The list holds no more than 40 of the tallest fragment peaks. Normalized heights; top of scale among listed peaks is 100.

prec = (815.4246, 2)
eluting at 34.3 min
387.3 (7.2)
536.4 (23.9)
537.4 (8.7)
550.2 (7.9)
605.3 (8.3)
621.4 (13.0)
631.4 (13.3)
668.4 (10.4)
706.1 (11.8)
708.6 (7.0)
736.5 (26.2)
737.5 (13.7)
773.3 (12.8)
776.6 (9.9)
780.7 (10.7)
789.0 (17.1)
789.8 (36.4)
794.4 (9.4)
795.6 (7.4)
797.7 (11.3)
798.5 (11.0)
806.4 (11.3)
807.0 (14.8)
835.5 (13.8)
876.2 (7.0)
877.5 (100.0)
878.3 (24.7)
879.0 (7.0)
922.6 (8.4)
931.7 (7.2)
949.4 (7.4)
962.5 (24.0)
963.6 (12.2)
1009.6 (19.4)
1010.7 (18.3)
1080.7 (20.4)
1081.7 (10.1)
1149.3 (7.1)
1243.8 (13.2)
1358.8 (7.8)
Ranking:
- TGLDYASSVSIFIEK (99%)
Mods: none; Elemental formula: C74H116N16O25; Mass error: +3.0 ppm; Matched intensity: 52%; Cleavages seen: 8 of 14; Precursor neutral mass: 1628.835 Da; Residues whose order the peaks leave open: T1-L3, S10-I11, F12-K15
Annotation: y4 at 536.4, y6 at 736.5, y7 at 835.5, y8 at 922.6, y9 at 1009.6, y10 at 1080.7, y11 at 1243.8, y12 at 1358.8, b4 at 387.3, b5 at 550.2, b6 at 621.4, y5-H2O at 631.4, b9-NH3 at 877.5, prec-H2O++ at 806.4, y4 M+1 at 537.4, y6 M+1 at 737.5, y10 M+1 at 1081.7

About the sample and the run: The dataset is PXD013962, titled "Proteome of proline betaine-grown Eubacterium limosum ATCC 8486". Sample from Eubacterium limosum. The sample: strain: ATCC 8486; material: cells; medium: defined medium with 50 mM proline betaine; treatment: growth substrate proline betaine. Digestion of the proteins employed trypsin. Instrument: Orbitrap Fusion. Fragments were measured at unit resolution, so match them within 0.5 m/z.